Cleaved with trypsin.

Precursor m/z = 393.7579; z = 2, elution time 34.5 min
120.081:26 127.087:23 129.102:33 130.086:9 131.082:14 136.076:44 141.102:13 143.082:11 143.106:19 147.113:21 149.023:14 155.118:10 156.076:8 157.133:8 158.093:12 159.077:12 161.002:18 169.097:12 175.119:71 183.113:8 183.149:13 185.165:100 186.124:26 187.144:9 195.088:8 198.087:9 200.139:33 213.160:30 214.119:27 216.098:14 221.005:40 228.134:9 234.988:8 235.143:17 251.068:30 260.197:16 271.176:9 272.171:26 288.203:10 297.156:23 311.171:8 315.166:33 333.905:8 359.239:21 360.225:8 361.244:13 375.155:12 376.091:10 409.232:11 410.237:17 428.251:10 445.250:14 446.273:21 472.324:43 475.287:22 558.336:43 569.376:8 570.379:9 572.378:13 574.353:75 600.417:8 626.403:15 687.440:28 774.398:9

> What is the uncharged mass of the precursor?
(m/z − 1.00728) × 2 = 785.501 Da.

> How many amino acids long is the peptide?
It has 7 residues.

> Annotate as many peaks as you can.
y1 +K = 147.113 | y2 +I = 260.197 | y3 +T = 361.244 | y4 +N = 475.287 | y5 +V = 574.353 | y6 +L = 687.440 | b2 +VL = 213.160 | y1-H2O = 129.102 | y1-NH3 = 130.086 | a2 = 185.165 | int(VNT-H2O) = 297.156 | int(VNT) = 315.166 | int(LVNT) = 428.251

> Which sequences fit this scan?
VLVNTIK (99%)

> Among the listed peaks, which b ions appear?
b2.

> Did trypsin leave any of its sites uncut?
No, none.

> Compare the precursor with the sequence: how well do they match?
Taking 393.7578 as the calculated m/z, the error equals +0.2 ppm.

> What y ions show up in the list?
y1, y2, y3, y4, y5 and y6.